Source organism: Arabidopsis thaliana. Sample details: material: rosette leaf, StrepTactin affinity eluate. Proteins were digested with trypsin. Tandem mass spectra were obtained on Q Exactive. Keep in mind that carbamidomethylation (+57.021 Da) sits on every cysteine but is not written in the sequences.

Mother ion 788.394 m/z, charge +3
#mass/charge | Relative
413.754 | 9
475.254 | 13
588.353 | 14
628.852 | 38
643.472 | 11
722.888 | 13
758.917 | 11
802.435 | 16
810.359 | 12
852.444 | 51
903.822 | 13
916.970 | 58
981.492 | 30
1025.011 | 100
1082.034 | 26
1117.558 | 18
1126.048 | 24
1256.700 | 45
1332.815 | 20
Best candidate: LSNSEETSASTPTKENVIASAAR (confidence 90%)
PTMs: none
Formula: C96H163N29O40
Matched intensity: 74%
Cleavages seen: 9 of 22
Measured neutral mass: 2362.160 Da
Residues whose order the peaks leave open: L1-S2, T7-A9, S10-T11, P12-V17, A19-R23
Explained peaks:
- y20++, 1025.011
- y18++, 916.970
- y17++, 852.444
- y12, 1256.700
- y12++, 628.852
- y19++, 981.492
- y21++, 1082.034
- y6, 588.353
- y5, 475.254
- y14++, 722.888